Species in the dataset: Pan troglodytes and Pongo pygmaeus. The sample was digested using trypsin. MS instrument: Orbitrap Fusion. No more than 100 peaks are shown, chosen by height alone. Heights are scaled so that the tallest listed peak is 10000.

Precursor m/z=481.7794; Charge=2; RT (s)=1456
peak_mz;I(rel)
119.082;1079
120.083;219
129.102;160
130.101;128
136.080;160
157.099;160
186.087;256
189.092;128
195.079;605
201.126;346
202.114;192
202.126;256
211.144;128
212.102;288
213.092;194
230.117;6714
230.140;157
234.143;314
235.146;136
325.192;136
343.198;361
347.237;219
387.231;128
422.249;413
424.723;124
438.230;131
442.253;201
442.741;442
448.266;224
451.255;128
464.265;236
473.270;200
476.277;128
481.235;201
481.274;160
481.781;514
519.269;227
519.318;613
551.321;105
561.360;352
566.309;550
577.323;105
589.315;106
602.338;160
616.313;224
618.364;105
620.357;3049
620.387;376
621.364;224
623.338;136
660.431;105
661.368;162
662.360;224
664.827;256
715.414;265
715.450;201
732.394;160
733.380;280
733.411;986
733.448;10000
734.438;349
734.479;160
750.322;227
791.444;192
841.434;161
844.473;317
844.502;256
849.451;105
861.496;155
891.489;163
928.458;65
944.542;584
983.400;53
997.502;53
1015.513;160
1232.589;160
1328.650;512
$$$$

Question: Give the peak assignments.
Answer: 234.143 = y2, 519.318 = y5, 620.357 = y6, 733.448 = y7, 861.496 = y8, 230.117 = b2, 343.198 = b3, 129.102 = y1-H2O, 715.450 = y7-H2O, 844.473 = y8-NH3, 422.249 = y8-H2O++, 212.102 = b2-H2O, 213.092 = b2-NH3, 325.192 = b3-H2O, 473.270 = precursor-NH3++, 481.781 = precursor++, 621.364 = y6 13C

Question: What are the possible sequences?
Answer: TQLTATLSK
Est. probability: 99%
Alternatives: -

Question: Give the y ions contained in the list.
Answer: y2, y5, y6, y7 and y8.